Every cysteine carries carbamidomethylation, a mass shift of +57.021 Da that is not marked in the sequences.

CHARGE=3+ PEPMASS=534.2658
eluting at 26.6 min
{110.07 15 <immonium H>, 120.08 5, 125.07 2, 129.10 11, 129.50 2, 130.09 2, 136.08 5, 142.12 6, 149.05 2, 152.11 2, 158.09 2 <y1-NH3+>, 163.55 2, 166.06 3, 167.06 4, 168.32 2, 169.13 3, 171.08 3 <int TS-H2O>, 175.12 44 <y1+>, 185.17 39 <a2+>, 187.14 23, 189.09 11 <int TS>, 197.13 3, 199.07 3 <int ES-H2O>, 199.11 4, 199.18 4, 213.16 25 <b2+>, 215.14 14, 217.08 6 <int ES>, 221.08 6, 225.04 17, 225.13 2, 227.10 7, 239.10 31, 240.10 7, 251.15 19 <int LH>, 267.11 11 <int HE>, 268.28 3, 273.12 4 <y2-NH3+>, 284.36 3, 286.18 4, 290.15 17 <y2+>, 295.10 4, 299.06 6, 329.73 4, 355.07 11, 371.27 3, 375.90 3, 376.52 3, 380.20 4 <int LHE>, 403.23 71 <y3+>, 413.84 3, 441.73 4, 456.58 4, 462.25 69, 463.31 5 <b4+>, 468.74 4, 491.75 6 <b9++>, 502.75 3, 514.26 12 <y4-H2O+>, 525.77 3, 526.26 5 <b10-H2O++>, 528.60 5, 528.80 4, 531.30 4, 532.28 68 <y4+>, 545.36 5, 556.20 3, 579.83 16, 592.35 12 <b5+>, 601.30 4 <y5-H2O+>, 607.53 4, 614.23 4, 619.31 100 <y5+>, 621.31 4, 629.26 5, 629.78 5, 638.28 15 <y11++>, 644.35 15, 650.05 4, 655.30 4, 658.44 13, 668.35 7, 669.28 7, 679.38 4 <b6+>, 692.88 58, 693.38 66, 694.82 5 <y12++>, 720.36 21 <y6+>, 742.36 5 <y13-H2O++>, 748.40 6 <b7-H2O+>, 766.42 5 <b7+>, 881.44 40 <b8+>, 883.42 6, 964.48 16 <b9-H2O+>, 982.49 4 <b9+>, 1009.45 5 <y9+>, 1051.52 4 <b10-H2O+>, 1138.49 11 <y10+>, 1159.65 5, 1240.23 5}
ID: VLLHESSDTSEIDR - 99%
Chemical formula: C66H109N19O27 | Calculated mass: 1599.7740 Da | Mass error: +1.0 ppm | Explained intensity: 53% | From protein: Smad nuclear-interacting protein 1 (SNIP1, Q8TAD8) | Location: 368-381 | Observed mass: 1599.776 Da | Order not shown by the fragments: V1-L2

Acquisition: The specimen is from Homo sapiens. Fragmentation | HCD.